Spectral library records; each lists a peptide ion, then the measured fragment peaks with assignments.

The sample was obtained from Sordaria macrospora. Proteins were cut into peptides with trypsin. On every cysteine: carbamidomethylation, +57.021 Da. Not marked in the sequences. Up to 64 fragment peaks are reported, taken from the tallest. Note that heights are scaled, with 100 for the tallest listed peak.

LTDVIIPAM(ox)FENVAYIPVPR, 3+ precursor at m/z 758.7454
1) 1620.793,4%
2) 1619.816,8% = y14
3) 1556.815,3%
4) 1304.697,19% = y11
5) 1157.628,13% = y10
6) 1152.546,5%
7) 1039.451,7%
8) 1030.584,8%
9) 1028.587,37% = y9
10) 959.555,10%
11) 918.434,3%
12) 914.547,19% = y8
13) 876.393,11%
14) 859.359,5%
15) 846.470,13%
16) 815.477,100% = y7
17) 805.353,23%
18) 778.914,3%
19) 777.356,7%
20) 744.440,61% = y6
21) 741.353,7%
22) 733.385,13%
23) 706.286,24% = int. PAM(ox)FEN
24) 689.258,6%
25) 655.403,12% = b6
26) 637.391,5% = b6-H2O
27) 627.406,3% = a6
28) 592.245,18% = int. PAM(ox)FE
29) 581.377,31% = y5
30) 564.244,3%
31) 556.332,5%
32) 542.318,41% = b5
33) 540.203,6%
34) 528.245,4%
35) 524.309,10% = b5-H2O
36) 514.323,14% = a5
37) 497.298,5%
38) 469.168,5%
39) 468.293,95% = y4
40) 463.200,8% = int. PAM(ox)F
41) 443.250,7%
42) 441.267,4%
43) 429.234,46% = b4
44) 411.223,4% = b4-H2O
45) 401.239,18% = a4
46) 330.166,21% = b3
47) 328.186,10% = int. DVI
48) 326.243,3% = int. VII
49) 316.136,26%
50) 312.156,10% = b3-H2O
51) 272.172,19% = y2
52) 255.145,11% = y2-NH3
53) 252.134,3%
54) 227.175,5% = int. II
55) 215.139,8% = b2
56) 215.102,4% = int. DV
57) 213.160,3% = int. VI
58) 199.181,3% = int. II-CO
59) 197.128,4% = b2-H2O
60) 187.144,5% = a2
61) 187.107,5% = int. DV-CO
62) 175.119,6% = y1
63) 169.133,3%
64) 169.097,7% = int. PA
Confidence in the match: confident, 98%

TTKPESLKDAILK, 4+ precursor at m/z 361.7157
1) 1016.592,7% = y9
2) 998.573,2% = y9-H2O
3) 967.538,4%
4) 887.559,16% = y8
5) 854.458,8%
6) 826.457,3%
7) 800.526,2% = y7
8) 771.643,2%
9) 741.375,7%
10) 687.440,6% = y6
11) 670.341,3% = int. PESLKD
12) 652.328,2%
13) 628.368,2%
14) 559.342,8% = y5
15) 557.330,18% = y10²⁺
16) 555.316,2% = int. PESLK
17) 534.338,2%
18) 444.316,6% = y4
19) 428.249,1% = b4
20) 427.216,1% = int. PESL
21) 409.204,1%
22) 399.219,1%
23) 373.282,3% = y3
24) 357.215,1% = prec-H2O⁴⁺
25) 314.133,5% = int. PES
26) 300.155,3% = int. DAI
27) 260.196,19% = y2
28) 242.186,1% = y2-H2O
29) 230.150,6% = int. TK
30) 227.101,10% = int. PE
31) 212.139,5% = int. TK-H2O
32) 203.102,2% = b2
33) 199.108,8% = int. PE-CO
34) 196.109,1%
35) 185.128,2% = int. AI
36) 175.107,4% = a2
37) 173.129,1%
38) 159.077,1%
39) 157.133,1% = int. AI-CO
40) 157.097,2% = b3-H2O²⁺
41) 155.118,2%
42) 147.112,18% = y1
43) 139.086,2%
44) 130.086,18% = y1-NH3
45) 129.102,100% = y1-H2O
46) 126.453,2%
47) 126.435,2%
48) 126.414,1%
49) 112.075,1%
Confidence in the match: confident, 99%

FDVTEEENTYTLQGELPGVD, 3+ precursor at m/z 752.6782
1) 1425.602,2% = b12-NH3
2) 1312.523,9% = b11-NH3
3) 1311.532,3% = b11-H2O
4) 1237.639,4%
5) 1229.487,3%
6) 1216.582,3%
7) 1215.613,4%
8) 1136.591,6%
9) 1065.425,17% = b9
10) 1053.566,2%
11) 1047.416,11% = b9-H2O
12) 1035.540,8%
13) 1020.501,3%
14) 965.384,2%
15) 958.515,2%
16) 906.503,8%
17) 892.436,3%
18) 850.335,12% = b7
19) 842.374,3%
20) 835.466,7%
21) 821.396,3%
22) 792.391,3%
23) 721.297,6% = b6
24) 703.279,4% = b6-H2O
25) 688.406,4%
26) 642.349,2%
27) 592.256,7% = b5
28) 574.243,6% = b5-H2O
29) 500.270,7% = y5
30) 465.217,10%
31) 463.218,3% = b4
32) 446.275,3%
33) 445.207,7% = b4-H2O
34) 433.185,3%
35) 428.214,3% = int. LQGE
36) 387.187,100% = y4
37) 371.166,3%
38) 365.180,3%
39) 362.170,7% = b3
40) 343.199,4%
41) 315.130,9% = int. QGE
42) 300.155,8% = int. GEL
43) 298.103,4%
44) 297.119,3% = int. QGE-H2O
45) 293.112,5%
46) 290.133,2% = y3
47) 268.164,3% = int. LPG
48) 265.118,5% = int. TY
49) 263.103,21% = b2
50) 254.150,29% = int. PGV
51) 242.150,6% = int. LQ
52) 235.107,5% = a2
53) 234.123,6%
54) 231.097,4% = int. TE
55) 226.155,17%
56) 215.139,5% = int. TL
57) 213.086,5% = int. TE-H2O
58) 201.123,3% = int. VT
59) 187.144,5% = int. TL-CO
60) 187.070,5% = int. GE
61) 185.092,3%
62) 159.091,3%
63) 157.097,6% = int. GV
64) 155.076,36%
Confidence in the match: confident, 99%

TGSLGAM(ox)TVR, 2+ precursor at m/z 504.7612
1) 907.474,3% = y9
2) 850.439,8% = y8
3) 843.455,5%
4) 786.441,9% = y8-CH4SO
5) 763.410,18% = y7
6) 699.413,14% = y7-CH4SO
7) 653.350,2%
8) 650.327,100% = y6
9) 643.355,2%
10) 593.307,18% = y5
11) 586.330,72% = y6-CH4SO
12) 529.312,14% = y5-CH4SO
13) 522.795,2%
14) 522.267,10% = y4
15) 458.270,7% = y4-CH4SO
16) 453.245,2%
17) 416.715,3% = y8-H2O²⁺
18) 398.203,2% = b5-H2O
19) 382.212,6% = y7²⁺
20) 375.233,8% = y3
21) 366.281,1%
22) 341.180,7% = b4-H2O
23) 331.198,5%
24) 320.619,1%
25) 319.171,3%
26) 313.187,16%
27) 301.839,5%
28) 295.176,1%
29) 274.187,2% = y2
30) 262.086,1%
31) 261.154,15%
32) 246.108,44% = b3
33) 240.133,9%
34) 238.118,3%
35) 228.097,36% = b3-H2O
36) 218.113,6% = a3
37) 216.133,3%
38) 212.140,2%
39) 201.123,8% = int. SL
40) 201.087,2%
41) 200.103,2%
42) 175.119,15% = y1
43) 173.128,29% = int. SL-CO
44) 171.113,2% = int. LG
45) 159.077,49% = b2
46) 155.118,6%
47) 147.113,2%
48) 145.060,2% = int. GS
49) 136.077,2%
50) 130.086,2%
51) 129.102,17%
52) 126.440,2%
53) 126.422,1%
54) 126.092,2%
55) 120.081,7%
56) 112.087,2% = imm R-NH3
57) 110.071,8%
58) 101.071,2%
59) 86.097,36% = imm L/I
60) 84.081,8%
61) 84.045,4%
62) 74.060,21% = a1
63) 72.081,4% = imm V
64) 70.064,15%
Confidence in the match: confident, 99%